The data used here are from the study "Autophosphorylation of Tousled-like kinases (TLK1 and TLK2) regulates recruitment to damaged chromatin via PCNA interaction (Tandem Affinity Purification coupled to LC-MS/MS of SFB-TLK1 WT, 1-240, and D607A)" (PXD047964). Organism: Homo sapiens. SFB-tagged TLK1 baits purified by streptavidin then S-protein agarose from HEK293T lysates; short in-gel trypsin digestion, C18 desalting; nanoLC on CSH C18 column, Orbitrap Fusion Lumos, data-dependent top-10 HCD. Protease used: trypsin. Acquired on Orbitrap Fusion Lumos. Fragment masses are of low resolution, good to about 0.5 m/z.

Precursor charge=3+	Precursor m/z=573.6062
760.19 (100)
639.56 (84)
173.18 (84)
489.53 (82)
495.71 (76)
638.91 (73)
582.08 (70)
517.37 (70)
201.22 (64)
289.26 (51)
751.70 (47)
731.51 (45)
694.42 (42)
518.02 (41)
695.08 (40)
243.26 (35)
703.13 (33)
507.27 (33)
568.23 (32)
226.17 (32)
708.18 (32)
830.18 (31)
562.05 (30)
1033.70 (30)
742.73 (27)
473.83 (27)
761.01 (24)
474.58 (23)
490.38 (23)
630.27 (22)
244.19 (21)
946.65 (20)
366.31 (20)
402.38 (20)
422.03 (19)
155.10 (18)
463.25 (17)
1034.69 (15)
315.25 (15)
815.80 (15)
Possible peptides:
1. AENQNESSQGK(cam)SIGGR | 0.75
Observed mass: 1717.797 Da
Peak identities: 289.26 y3 | 402.38 y4 | 489.53 y5 | 731.51 y7 | 366.31 y7(2+) | 946.65 y9 | 473.83 y9(2+) | 1033.70 y10 | 517.37 y10(2+) | 582.08 y11(2+) | 638.91 y12(2+) | 703.13 y13(2+) | 760.19 y14(2+) | 507.27 y14(3+) | 201.22 b2 | 315.25 b3 | 173.18 a2 | 422.03 b8-H2O(2+) or y8-NH3(2+) | 490.38 y5+i | 1034.69 y10+i